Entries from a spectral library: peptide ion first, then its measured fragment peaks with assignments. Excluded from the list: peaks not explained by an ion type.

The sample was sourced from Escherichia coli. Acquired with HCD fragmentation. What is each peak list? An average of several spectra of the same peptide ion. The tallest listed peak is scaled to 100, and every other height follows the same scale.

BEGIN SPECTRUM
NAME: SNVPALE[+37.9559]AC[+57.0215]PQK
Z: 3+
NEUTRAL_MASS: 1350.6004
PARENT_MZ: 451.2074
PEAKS
129.102 [47] y1-H2O
130.087 [24] y1-NH3
147.113 [26] y1
174.088 [22] a2
185.056 [22] b2-NH3
202.083 [100] b2
258.148 [8] y2-NH3
268.165 [12] int VPA
293.643 [7] y5-NH3++
301.154 [6] b3
372.229 [8] y3
433.184 [7] y7-H2O++
468.699 [7] y8-H2O++
469.197 [9] y8-NH3++
517.228 [27] y9-H2O++
517.721 [44] y9-NH3++
526.231 [53] y9++
566.759 [10] y10-H2O++
575.773 [7] y10++
624.283 [8] y11-NH3++
770.293 [7] y6
883.377 [7] y7
936.402 [7] y8-H2O
954.397 [12] y8
1051.472 [8] y9
END SPECTRUM
Match confidence: near certain

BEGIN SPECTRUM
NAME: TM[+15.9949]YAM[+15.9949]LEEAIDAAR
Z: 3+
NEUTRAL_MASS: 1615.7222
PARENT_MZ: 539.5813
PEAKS
102.056 [7] E immonium
136.076 [52] Y immonium
175.119 [51] y1
185.092 [19] b2-CH4SO
246.159 [8] y2
249.091 [100] b2
317.193 [47] y3
348.155 [11] b3-CH4SO
412.154 [32] b3
432.224 [12] y4
545.308 [8] y5
566.231 [7] b5-CH4SO
616.344 [24] y6
745.386 [29] y7
856.425 [6] y8-H2O
874.427 [42] y8
987.507 [35] y9
END SPECTRUM
Match confidence: near certain

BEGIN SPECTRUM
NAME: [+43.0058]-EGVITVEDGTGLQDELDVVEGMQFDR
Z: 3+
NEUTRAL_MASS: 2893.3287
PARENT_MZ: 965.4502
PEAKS
101.071 [2] Q immonium
102.055 [6] E immonium
120.081 [4] F immonium
145.060 [5] a1
173.056 [23] b1
173.128 [3] int TV-CO
175.119 [23] y1
187.072 [3] int EG
197.128 [5] int IT-H2O
201.123 [3] int TV
215.139 [5] int IT
229.118 [4] int VE
230.077 [43] b2
242.149 [1] int LQ
244.093 [3] int QD
245.074 [4] int ED
270.180 [1] int GVI
283.139 [4] y4++
286.139 [5] int VEG
290.145 [9] y2
299.171 [2] int GLQ
301.151 [44] a3
311.135 [1] b3-H2O
329.145 [100] b3
358.161 [1] int DEL
371.229 [3] int GVIT
373.137 [3] int QDE
437.214 [11] y3
442.229 [21] b4
473.189 [2] int DELD
525.267 [32] b5-H2O
543.281 [7] b5
547.259 [1] y4-H2O
548.249 [1] y4-NH3
565.273 [13] y4
624.337 [19] b6-H2O
696.310 [10] y5
753.334 [50] y6
864.368 [4] y7-H2O
882.376 [46] y7
981.444 [45] y8
1080.515 [17] y9
1195.541 [26] y10
1308.622 [12] y11
1437.668 [5] y12
1552.682 [7] y13
1663.715 [3] y14-NH3
1680.738 [4] y14
1850.843 [1] y16
END SPECTRUM
Match confidence: near certain